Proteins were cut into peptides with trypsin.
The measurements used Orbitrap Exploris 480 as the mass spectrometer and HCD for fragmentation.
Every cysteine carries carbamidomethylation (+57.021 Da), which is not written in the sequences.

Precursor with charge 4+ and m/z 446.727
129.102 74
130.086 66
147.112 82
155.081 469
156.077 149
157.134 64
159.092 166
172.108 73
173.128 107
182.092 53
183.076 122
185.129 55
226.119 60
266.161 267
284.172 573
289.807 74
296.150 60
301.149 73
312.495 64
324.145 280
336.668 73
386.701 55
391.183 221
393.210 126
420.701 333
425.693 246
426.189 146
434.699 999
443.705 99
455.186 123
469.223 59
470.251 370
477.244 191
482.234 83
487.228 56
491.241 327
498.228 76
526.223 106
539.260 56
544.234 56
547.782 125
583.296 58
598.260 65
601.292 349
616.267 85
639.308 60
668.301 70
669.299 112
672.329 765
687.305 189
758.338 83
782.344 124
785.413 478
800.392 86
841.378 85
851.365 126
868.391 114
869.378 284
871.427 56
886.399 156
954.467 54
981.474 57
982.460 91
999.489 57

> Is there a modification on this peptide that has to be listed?
Modifications to report: none.

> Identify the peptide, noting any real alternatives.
{"QAAERENSILAMWHK": "99%"}

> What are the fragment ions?
ion	m/z
y1-H2O	129.102
y1-NH3	130.086
y1	147.112
int. LA-CO	157.134
W immonium	159.092
a2	172.108
b2-H2O	182.092
b2-NH3	183.076
int. LA	185.129
y2-H2O	266.161
y2	284.172
int. WH-CO	296.150
y4++	301.149
int. WH	324.145
y5++	336.668
b7-H2O++	391.183
y6++	393.210
b8-H2O++	434.699
b8++	443.705
int. MWH	455.186
y3	470.251
int. RENS	487.228
b9-H2O++	491.241
int. AMWH	526.223
b5-NH3	539.260
b10-H2O++	547.782
b11-H2O++	583.296
y4	601.292
b6-NH3	668.301
y5	672.329
b7-NH3	782.344
y6	785.413
b8-H2O	868.391
b8-NH3	869.378
b8	886.399
b9-H2O	981.474
b9-NH3	982.460
b9	999.489

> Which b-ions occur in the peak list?
b8 and b9.

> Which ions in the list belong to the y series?
y1, y2, y3, y4, y5 and y6.